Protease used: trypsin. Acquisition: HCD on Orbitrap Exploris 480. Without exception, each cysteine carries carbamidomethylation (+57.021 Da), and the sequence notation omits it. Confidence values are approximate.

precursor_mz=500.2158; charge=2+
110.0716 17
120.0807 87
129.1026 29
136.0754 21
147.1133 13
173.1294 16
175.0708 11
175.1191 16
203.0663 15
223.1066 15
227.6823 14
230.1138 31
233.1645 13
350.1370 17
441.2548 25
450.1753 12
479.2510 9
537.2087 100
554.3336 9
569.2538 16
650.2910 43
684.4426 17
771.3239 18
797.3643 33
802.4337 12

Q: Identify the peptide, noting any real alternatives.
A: SDFISCDR [99%]

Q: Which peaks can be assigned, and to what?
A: y1 175.1191, y3 450.1753, y4 537.2087, y5 650.2910, y6 797.3643, b2 203.0663, b3 350.1370, a2 175.0708, immonium F 120.0807

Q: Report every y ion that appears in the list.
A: y1, y3, y4, y5 and y6.

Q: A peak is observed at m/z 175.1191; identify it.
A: m/z 175.1191, ion y1, the last residue (R), charge 1+.

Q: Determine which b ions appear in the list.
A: b2 and b3.

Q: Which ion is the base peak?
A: The peak at m/z 537.2087 belongs to y4, i.e. the last 4 residues (SCDR), charge 1+.